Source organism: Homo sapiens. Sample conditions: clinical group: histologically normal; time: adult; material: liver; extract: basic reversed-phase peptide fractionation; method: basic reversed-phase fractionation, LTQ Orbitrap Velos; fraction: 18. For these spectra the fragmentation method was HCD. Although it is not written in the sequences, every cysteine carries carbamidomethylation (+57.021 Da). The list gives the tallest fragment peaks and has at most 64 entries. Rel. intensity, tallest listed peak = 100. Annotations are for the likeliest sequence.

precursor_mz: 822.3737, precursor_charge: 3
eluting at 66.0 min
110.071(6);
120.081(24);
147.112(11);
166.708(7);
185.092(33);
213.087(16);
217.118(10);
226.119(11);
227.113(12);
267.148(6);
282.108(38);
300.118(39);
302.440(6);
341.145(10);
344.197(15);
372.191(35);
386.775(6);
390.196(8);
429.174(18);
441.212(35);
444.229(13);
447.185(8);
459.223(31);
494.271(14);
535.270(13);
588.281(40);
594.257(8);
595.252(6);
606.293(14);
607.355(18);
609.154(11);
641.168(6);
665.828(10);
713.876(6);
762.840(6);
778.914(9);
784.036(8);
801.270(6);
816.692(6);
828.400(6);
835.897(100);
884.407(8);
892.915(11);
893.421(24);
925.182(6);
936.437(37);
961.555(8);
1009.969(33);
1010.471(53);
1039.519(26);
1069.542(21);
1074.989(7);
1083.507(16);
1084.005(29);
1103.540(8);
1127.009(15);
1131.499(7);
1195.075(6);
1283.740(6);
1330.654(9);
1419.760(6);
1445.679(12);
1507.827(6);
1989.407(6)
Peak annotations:
| m/z | ion |
|---|---|
| 835.897 | y14++ |
| 300.118 | b3+ |
| 282.108 | b3-H2O+ |
| 936.437 | y16++ |
| 185.092 | a2+ |
| 1084.005 | y18++ iso1 |
| 120.081 | imm. F |
| 1069.542 | y9+ |
| 429.174 | b4-H2O+ |
| 1083.507 | y18++ |
| 213.087 | b2+ |
| 1127.009 | y19++ |
| 535.270 | y9++ |
| 1445.679 | y12+ |
| 226.119 | int(PQ) |
| 892.915 | y15++ |
| 665.828 | y11++ |
| 341.145 | int(PQD) |
| 1330.654 | y11+ |
| 594.257 | b5+ |
| 784.036 | y20+++ |
| 884.407 | y15-NH3++ |
| 447.185 | b4+ |
| 1074.989 | y18-NH3++ |
| 1131.499 | b19++ |
| 110.071 | imm. H |
| 816.692 | precursor-NH3+++ |
What it could be: {"DPSFFSNPQDFNPQHFLNEKG": "99%"}
Modifications: none
Elemental formula: C112H153N29O35
Error: -3.7 ppm
Intensity explained: 50%
Backbone bonds with an ion: 11 of 20
Neutral mass: 2464.099 Da